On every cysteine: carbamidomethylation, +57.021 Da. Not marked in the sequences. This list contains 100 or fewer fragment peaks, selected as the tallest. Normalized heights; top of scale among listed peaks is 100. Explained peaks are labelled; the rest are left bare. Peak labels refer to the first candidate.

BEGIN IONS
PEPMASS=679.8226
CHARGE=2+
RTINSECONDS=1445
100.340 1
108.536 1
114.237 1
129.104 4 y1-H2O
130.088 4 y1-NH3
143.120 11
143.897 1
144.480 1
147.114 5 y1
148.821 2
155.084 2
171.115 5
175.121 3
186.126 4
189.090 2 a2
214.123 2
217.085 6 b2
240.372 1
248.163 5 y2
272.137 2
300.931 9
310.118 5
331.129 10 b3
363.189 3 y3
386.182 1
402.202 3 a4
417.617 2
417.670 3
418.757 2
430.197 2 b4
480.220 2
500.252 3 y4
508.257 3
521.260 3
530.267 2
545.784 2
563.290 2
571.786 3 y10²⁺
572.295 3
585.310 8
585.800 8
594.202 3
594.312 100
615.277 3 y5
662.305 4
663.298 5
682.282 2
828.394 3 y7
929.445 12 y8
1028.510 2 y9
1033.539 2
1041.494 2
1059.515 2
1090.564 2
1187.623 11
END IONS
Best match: TDNVTNVDHDTK (confidence 99%)
Mass error: +14.5 ppm
Share of listed intensity explained: 24%
Bond coverage: 9 of 11
Observed mass: 1357.631 Da
Cleavage: one end was not made by the enzyme

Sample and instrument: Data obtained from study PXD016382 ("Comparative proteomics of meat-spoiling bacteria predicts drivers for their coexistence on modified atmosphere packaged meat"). Experimental condition: material: bacterial cells; medium: meat simulation medium; time: exponential growth phase. Proteolytic enzyme: trypsin. Precursors were fragmented using HCD; instrument: Q Exactive HF-X.